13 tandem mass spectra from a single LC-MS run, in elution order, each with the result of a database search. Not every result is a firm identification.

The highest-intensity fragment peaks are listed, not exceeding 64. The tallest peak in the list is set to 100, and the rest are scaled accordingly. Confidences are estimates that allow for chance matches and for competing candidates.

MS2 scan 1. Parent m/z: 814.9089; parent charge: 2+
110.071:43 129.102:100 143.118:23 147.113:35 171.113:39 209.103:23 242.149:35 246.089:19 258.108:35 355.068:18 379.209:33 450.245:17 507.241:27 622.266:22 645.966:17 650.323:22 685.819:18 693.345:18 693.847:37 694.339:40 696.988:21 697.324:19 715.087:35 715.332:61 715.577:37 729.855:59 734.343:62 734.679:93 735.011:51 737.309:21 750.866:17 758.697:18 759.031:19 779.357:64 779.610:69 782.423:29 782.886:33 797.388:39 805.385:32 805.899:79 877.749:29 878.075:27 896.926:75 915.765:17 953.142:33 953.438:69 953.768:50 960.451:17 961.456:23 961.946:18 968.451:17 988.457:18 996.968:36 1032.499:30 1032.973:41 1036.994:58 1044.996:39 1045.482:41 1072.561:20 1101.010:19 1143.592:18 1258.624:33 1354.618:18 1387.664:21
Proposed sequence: GLAEDATD[Dehydrated]EEKAAAKK
Estimated confidence: unlikely, 20%
Other contenders: GLAEDAT[Dehydrated]DEEKAAAKK, unlikely, 20%
The doubt is over which residue is modified.
Peak labels (best match): y1 = 147.113, y10 = 1072.561, y11 = 1143.592, y12 = 1258.624, y13 = 1387.664, y13++ = 694.339, y14++ = 729.855, b2 = 171.113, b3 = 242.149, b14 = 1354.618, y1-H2O = 129.102, y13-NH3++ = 685.819, b8-H2O = 737.309, a2 = 143.118, parent-H2O++ = 805.899

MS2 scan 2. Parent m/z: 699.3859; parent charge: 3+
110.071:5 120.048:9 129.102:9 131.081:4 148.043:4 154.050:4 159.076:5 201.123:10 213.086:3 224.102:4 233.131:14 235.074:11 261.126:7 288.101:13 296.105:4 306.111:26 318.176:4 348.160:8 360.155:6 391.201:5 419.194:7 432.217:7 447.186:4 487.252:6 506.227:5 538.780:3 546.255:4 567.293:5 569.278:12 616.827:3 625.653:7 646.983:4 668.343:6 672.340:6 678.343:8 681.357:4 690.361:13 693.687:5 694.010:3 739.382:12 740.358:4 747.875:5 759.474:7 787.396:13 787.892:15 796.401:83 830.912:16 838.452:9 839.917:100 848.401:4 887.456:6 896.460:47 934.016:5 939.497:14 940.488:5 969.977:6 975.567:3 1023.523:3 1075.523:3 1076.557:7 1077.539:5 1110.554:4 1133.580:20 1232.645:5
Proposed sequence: EVENAKPQPTEITIIEKR via the M+1 peak
Estimated confidence: unlikely, 30%
Other contenders: IFVNC[Carbamidomethyl]ALEYLRKSDVLR, unlikely, 5%
The fragments do not clearly separate these candidates.
Peak labels (best match): y6 = 759.474, y16++ = 934.016, b8 = 896.460, b10-H2O = 1076.557, b10-NH3 = 1077.539, b10-H2O++ = 538.780, a2 = 201.123

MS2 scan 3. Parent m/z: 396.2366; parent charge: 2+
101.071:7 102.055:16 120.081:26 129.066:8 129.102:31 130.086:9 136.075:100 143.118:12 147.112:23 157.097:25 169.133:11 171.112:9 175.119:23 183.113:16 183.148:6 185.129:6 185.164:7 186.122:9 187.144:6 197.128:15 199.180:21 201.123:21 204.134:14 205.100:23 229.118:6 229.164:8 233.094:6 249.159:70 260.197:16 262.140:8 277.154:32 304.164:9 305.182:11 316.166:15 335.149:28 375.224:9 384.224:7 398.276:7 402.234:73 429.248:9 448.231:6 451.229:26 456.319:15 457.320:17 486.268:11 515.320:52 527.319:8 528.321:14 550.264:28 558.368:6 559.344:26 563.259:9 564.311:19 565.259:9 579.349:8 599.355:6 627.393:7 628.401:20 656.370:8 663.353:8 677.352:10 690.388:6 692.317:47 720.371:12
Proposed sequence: YLIPTGK
Estimated confidence: confident, 99%
Peak labels: y1 = 147.112, y2 = 204.134, y3 = 305.182, y4 = 402.234, y5 = 515.320, y6 = 628.401, b2 = 277.154, y1-H2O = 129.102, y1-NH3 = 130.086, y2-H2O = 186.122, y4-H2O = 384.224, a2 = 249.159, imm(Y) = 136.075

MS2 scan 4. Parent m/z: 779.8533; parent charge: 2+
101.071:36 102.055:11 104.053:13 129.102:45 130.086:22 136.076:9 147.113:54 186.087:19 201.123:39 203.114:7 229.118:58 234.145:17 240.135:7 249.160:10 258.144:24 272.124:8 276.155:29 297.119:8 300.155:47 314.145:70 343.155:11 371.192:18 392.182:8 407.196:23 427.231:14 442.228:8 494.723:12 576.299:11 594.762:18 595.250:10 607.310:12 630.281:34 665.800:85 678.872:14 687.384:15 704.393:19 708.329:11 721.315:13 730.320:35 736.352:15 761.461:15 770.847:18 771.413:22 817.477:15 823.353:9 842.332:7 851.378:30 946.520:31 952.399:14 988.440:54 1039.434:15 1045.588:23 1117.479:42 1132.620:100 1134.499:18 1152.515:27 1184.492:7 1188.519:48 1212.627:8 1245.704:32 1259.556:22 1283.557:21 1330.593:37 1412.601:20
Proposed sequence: VEAAAEHDESLMEK
Estimated confidence: confident, 99%
Peak labels: y1 = 147.113, y2 = 276.155, y3 = 407.196, y5 = 607.310, y6 = 736.352, y7 = 851.378, y8 = 988.440, y8++ = 494.723, y9 = 1117.479, y10 = 1188.519, y10++ = 594.762, y11 = 1259.556, y11++ = 630.281, y12 = 1330.593, y12++ = 665.800, y13++ = 730.320, b2 = 229.118, b3 = 300.155, b4 = 371.192, b5 = 442.228, b7 = 708.329, b8 = 823.353, b9 = 952.399, b10 = 1039.434, b11 = 1152.515, b12 = 1283.557, b13 = 1412.601, y1-H2O = 129.102, y1-NH3 = 130.086, y2-H2O = 258.144, y13-H2O++ = 721.315, b11-H2O = 1134.499, a2 = 201.123, parent-H2O++ = 770.847, int. EAA = 272.124, imm(E) = 102.055, imm(M) = 104.053

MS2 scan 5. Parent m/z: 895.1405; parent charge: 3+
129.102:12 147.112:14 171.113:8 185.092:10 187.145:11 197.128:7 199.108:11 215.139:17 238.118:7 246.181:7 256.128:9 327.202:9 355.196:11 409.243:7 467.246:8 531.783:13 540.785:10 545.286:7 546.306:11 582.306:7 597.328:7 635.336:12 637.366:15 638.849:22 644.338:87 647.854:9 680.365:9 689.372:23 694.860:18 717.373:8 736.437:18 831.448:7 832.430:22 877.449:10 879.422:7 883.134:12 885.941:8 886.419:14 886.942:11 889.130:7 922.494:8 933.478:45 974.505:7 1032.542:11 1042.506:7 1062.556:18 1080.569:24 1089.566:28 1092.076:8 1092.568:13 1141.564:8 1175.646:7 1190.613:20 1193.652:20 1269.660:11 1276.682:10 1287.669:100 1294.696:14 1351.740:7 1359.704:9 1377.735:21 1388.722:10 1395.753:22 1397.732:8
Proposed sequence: ITATLHVGEGTLTTPTGVTGTQHYVK via the M+1 peak
Estimated confidence: confident, 99%
Peak labels: y1 = 147.112, y2 = 246.181, y3 = 409.243, y4 = 546.306, y7 = 832.430, y8 = 933.478, y8++ = 467.246, y9 = 1032.542, y10 = 1089.566, y10++ = 545.286, y11 = 1190.613, y12 = 1287.669, y12++ = 644.338, y13 = 1388.722, y13++ = 694.860, b2 = 215.139, b6 = 637.366, b7 = 736.437, b9 = 922.494, b11 = 1080.569, b11++ = 540.785, b12 = 1193.652, b12++ = 597.328, b13 = 1294.696, b13++ = 647.854, b14 = 1395.753, y1-H2O = 129.102, y12-H2O = 1269.660, y12-H2O++ = 635.336, b2-H2O = 197.128, b11-H2O = 1062.556, b11-H2O++ = 531.783, b12-H2O = 1175.646, b13-H2O = 1276.682, b13-H2O++ = 638.849, b14-H2O = 1377.735, b14-H2O++ = 689.372, a2 = 187.145, parent-NH3+++ = 889.130, int. TP-CO = 171.113, int. TP = 199.108, int. PTG-H2O = 238.118, int. PTG = 256.128, int. PTGV = 355.196

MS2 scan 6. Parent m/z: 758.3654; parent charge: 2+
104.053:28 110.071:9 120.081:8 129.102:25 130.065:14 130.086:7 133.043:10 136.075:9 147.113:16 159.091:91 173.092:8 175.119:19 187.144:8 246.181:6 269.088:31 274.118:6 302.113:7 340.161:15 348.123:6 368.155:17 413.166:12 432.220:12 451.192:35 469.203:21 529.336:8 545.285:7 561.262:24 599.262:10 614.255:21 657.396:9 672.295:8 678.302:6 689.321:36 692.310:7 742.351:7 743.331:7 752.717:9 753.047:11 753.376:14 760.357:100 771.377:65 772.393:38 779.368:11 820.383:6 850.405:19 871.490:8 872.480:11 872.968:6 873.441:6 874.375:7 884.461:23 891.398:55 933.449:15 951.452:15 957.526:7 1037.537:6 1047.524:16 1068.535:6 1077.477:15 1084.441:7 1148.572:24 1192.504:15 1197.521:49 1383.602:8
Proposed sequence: N[Ammonia-loss]NGVTYLPEGGFHK
Estimated confidence: unlikely, 35%
Other contenders: NN[Ammonia-loss]GVTYLPEGGFHK, unlikely, 35%
The doubt is over which residue is modified.
Peak labels (best match): y1 = 147.113, y5 = 545.285, y7 = 771.377, y8 = 884.461, y9 = 1047.524, y10 = 1148.572, b3 = 269.088, b4 = 368.155, b5 = 469.203, y1-H2O = 129.102, y1-NH3 = 130.086, b5-H2O = 451.192, b6-H2O = 614.255, a4 = 340.161, imm(H) = 110.071, imm(F) = 120.081, imm(Y) = 136.075

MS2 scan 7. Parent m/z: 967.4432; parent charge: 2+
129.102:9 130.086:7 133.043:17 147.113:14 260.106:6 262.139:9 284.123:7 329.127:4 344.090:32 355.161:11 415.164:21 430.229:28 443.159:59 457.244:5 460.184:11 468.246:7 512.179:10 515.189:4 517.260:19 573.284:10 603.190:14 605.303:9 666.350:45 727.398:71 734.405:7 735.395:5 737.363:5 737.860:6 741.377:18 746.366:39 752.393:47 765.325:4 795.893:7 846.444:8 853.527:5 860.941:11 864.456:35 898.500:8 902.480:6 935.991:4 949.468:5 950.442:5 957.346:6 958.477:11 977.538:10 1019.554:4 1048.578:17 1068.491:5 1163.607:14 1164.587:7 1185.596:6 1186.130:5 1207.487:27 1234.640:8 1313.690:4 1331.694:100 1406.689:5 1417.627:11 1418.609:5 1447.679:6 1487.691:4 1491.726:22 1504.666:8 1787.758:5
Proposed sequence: C[Pyro-carbamidomethyl]AEVC[Carbamidomethyl]PADAIHPISPADK
Estimated confidence: likely, 70%
Peak labels: y1 = 147.113, y2 = 262.139, y4 = 430.229, y5 = 517.260, y7 = 727.398, y8 = 864.456, y9 = 977.538, y10 = 1048.578, y11 = 1163.607, y12 = 1234.640, y13 = 1331.694, y13++ = 666.350, y14 = 1491.726, y14++ = 746.366, y15++ = 795.893, b3 = 344.090, b4 = 443.159, b5 = 603.190, b9 = 957.346, b11 = 1207.487, b13 = 1417.627, b14 = 1504.666, b17 = 1787.758, y1-H2O = 129.102, y1-NH3 = 130.086, y8-H2O = 846.444, y13-H2O = 1313.690, y14-H2O++ = 737.363, y14-NH3++ = 737.860, a4 = 415.164, int. VC[Carbamidomethyl] = 260.106, int. PAD = 284.123, int. C[Carbamidomethyl]PA = 329.127, int. PADA = 355.161, int. AEVC[Carbamidomethyl] = 460.184, int. PADAI = 468.246, int. PADAIH = 605.303, imm(C(cam)) = 133.043

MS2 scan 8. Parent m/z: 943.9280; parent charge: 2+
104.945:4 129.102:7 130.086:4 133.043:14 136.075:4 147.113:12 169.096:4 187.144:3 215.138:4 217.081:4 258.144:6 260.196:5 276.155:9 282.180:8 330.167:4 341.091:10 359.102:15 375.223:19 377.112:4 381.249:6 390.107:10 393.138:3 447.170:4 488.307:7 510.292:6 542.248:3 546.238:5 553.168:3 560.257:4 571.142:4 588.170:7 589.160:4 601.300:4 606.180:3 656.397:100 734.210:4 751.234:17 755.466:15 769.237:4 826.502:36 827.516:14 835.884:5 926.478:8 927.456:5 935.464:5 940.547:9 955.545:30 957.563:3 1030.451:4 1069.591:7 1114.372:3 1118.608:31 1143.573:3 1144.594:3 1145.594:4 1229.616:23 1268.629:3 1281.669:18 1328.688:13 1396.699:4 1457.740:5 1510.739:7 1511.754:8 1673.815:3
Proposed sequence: ESC[Carbamidomethyl]NN[Deamidated]YYEAVPAIVEK
Estimated confidence: probable, 95%
Peak labels: y1 = 147.113, y2 = 276.155, y3 = 375.223, y4 = 488.307, y6 = 656.397, y7 = 755.466, y8 = 826.502, y9 = 955.545, y10 = 1118.608, y11 = 1281.669, y12 = 1396.699, y13 = 1510.739, y14++ = 835.884, b2 = 217.081, b3 = 377.112, b5 = 606.180, b6 = 769.237, y1-H2O = 129.102, y1-NH3 = 130.086, y2-H2O = 258.144, b3-H2O = 359.102, b5-H2O = 588.170, b5-NH3 = 589.160, b6-H2O = 751.234, b9-H2O = 1114.372, int. PA = 169.096, int. PAI = 282.180, int. VPAI = 381.249, int. C[Carbamidomethyl]NN[Deamidated] = 390.107, int. NN[Deamidated]Y = 393.138, int. PAIVE = 510.292, int. C[Carbamidomethyl]NN[Deamidated]Y = 553.168, imm(C(cam)) = 133.043, imm(Y) = 136.075, y13 M+1 = 1511.754

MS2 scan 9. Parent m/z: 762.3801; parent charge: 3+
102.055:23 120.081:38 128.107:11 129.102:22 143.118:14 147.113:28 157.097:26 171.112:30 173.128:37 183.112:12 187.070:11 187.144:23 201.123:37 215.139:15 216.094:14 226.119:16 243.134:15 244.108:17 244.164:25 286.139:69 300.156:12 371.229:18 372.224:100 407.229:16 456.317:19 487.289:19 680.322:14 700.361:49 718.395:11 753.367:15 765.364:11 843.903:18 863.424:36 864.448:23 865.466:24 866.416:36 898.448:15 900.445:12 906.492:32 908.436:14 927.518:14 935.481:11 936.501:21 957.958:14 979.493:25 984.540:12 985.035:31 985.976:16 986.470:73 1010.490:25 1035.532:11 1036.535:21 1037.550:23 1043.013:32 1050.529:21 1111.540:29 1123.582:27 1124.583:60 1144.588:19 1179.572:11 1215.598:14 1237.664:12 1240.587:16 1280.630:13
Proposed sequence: VTIGDIDENIAHVEVN[Deamidated]GTPYK
Estimated confidence: probable, 95%
Peak labels: y1 = 147.113, y3 = 407.229, y6 = 680.322, y8 = 908.436, y11 = 1215.598, y15++ = 843.903, y16++ = 900.445, y17++ = 957.958, y18++ = 986.470, y19++ = 1043.013, b2 = 201.123, b4 = 371.229, y1-H2O = 129.102, b2-H2O = 183.112, a2 = 173.128, int. IGD = 286.139, imm(E) = 102.055

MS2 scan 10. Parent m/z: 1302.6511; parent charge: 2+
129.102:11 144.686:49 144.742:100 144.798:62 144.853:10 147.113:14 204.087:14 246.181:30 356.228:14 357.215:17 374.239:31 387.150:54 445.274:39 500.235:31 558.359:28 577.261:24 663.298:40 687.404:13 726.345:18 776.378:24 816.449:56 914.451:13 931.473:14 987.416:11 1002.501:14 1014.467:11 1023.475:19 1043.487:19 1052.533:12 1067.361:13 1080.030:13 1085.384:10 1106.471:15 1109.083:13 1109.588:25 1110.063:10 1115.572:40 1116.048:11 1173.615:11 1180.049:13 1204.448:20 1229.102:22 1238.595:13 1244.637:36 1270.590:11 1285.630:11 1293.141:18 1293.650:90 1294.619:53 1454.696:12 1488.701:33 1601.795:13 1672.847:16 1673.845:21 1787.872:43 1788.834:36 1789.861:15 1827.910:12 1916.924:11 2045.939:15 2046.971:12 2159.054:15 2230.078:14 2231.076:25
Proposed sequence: DAAEIYIQQGRQDLADEELAQVK via the M+1 peak
Estimated confidence: confident, 99%
Peak labels: y1 = 147.113, y2 = 246.181, y3 = 374.239, y4 = 445.274, y5 = 558.359, y6 = 687.404, y7 = 816.449, y8 = 931.473, y9 = 1002.501, y16 = 1827.910, y16++ = 914.451, y18++ = 1052.533, y19++ = 1109.083, y20++ = 1173.615, y22++ = 1244.637, b4 = 387.150, b5 = 500.235, b6 = 663.298, b7 = 776.378, b13 = 1488.701, b14 = 1601.795, b15 = 1672.847, b16 = 1787.872, b17 = 1916.924, b18 = 2045.939, b18++ = 1023.475, b19 = 2159.054, b19++ = 1080.030, b20 = 2230.078, b22++ = 1229.102, y1-H2O = 129.102, y3-H2O = 356.228, y3-NH3 = 357.215, b18-H2O++ = 1014.467, parent-H2O++ = 1293.141, parent-NH3++ = 1293.650, y19++ M+1 = 1109.588, b15 M+1 = 1673.845, b20 M+1 = 2231.076

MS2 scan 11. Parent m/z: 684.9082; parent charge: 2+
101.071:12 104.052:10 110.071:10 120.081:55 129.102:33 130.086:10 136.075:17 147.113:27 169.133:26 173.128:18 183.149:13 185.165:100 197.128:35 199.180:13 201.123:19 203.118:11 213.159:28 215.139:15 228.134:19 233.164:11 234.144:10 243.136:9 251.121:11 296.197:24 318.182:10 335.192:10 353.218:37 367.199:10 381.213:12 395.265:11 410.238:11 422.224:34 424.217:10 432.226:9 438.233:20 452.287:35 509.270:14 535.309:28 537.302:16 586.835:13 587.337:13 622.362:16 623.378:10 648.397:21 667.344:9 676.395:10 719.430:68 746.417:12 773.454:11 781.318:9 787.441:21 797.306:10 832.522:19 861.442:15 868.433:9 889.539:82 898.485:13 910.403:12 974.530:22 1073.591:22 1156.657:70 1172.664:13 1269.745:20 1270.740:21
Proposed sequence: VIN[Ammonia-loss]GLGIAIISTSK
Estimated confidence: likely, 70%
Peak labels: y1 = 147.113, y2 = 234.144, y3 = 335.192, y4 = 422.224, y5 = 535.309, y6 = 648.397, y7 = 719.430, y8 = 832.522, y9 = 889.539, y12 = 1156.657, y13 = 1269.745, b2 = 213.159, b4 = 367.199, b6 = 537.302, y1-H2O = 129.102, y1-NH3 = 130.086, a2 = 185.165, parent-NH3++ = 676.395, int. IS-CO = 173.128, int. IS = 201.123, int. GLG = 228.134, int. IN[Ammonia-loss]GL = 381.213, y13 M+1 = 1270.740

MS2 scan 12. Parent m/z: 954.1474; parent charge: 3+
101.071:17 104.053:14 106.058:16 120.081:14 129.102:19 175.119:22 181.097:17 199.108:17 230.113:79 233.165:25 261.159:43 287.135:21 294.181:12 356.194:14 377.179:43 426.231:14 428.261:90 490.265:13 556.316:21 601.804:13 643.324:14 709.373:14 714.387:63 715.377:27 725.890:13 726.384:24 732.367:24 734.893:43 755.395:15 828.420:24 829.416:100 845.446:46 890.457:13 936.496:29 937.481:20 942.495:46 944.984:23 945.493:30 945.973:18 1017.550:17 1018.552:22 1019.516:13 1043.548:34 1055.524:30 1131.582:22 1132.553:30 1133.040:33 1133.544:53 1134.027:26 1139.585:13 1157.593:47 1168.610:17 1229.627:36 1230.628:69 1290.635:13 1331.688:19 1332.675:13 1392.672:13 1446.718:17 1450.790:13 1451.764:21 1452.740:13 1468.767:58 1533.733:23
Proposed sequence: TQFIQNISAQMEPTLNTLDGTQPGVR via the M+1 peak
Estimated confidence: confident, 98%
Peak labels: y1 = 175.119, y4 = 428.261, y5 = 556.316, y7 = 714.387, y8 = 829.416, y9 = 942.495, y10 = 1043.548, y11 = 1157.593, y14 = 1468.767, y14++ = 734.893, b2 = 230.113, b3 = 377.179, b4 = 490.265, b6 = 732.367, b7 = 845.446, b10 = 1131.582, y11-H2O = 1139.585, y14-NH3 = 1451.764, y14-H2O++ = 725.890, y14-NH3++ = 726.384, y20-H2O++ = 1055.524, b7-NH3 = 828.420, int. PT-H2O = 181.097, int. PT = 199.108, int. FI-CO = 233.165, int. FI = 261.159, int. SAQ = 287.135, int. IQN = 356.194, int. PTLN = 426.231, imm(Q) = 101.071, imm(M) = 104.053, imm(F) = 120.081

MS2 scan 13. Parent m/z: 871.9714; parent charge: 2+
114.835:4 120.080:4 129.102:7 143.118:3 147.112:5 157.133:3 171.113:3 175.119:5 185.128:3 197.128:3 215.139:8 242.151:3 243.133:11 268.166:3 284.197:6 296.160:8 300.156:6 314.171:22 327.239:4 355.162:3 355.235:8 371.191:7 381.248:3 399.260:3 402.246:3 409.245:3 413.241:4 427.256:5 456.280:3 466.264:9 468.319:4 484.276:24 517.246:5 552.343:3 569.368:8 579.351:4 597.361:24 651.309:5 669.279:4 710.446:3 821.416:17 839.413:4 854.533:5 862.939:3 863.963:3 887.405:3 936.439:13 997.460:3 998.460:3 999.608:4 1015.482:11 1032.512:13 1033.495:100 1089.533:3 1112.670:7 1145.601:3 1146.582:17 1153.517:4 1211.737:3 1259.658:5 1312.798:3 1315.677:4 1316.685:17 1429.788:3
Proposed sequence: EIAIGIIPN[Deamidated]GIGNDFAK
Estimated confidence: confident, 99%
Peak labels: y1 = 147.112, y6 = 651.309, y8 = 821.416, y9 = 936.439, y10 = 1033.495, y10++ = 517.246, y11 = 1146.582, y12 = 1259.658, y13 = 1316.685, b2 = 243.133, b3 = 314.171, b4 = 427.256, b5 = 484.276, b6 = 597.361, b7 = 710.446, y1-H2O = 129.102, y10-H2O = 1015.482, b3-H2O = 296.160, b4-H2O = 409.245, b5-H2O = 466.264, b6-H2O = 579.351, a2 = 215.139, a4 = 399.260, a5 = 456.280, a6 = 569.368, int. IG-CO = 143.118, int. IA-CO = 157.133, int. IG = 171.113, int. IA = 185.128, int. AIG = 242.151, int. IGI = 284.197, int. IAIG = 355.235, int. GIIP = 381.248, imm(F) = 120.080

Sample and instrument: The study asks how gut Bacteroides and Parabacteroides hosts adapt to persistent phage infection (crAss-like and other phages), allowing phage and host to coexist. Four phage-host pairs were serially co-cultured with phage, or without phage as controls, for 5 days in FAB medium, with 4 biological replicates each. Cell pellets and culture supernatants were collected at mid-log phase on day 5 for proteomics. The protease here was trypsin. Acquired on Orbitrap Exploris 480 with HCD.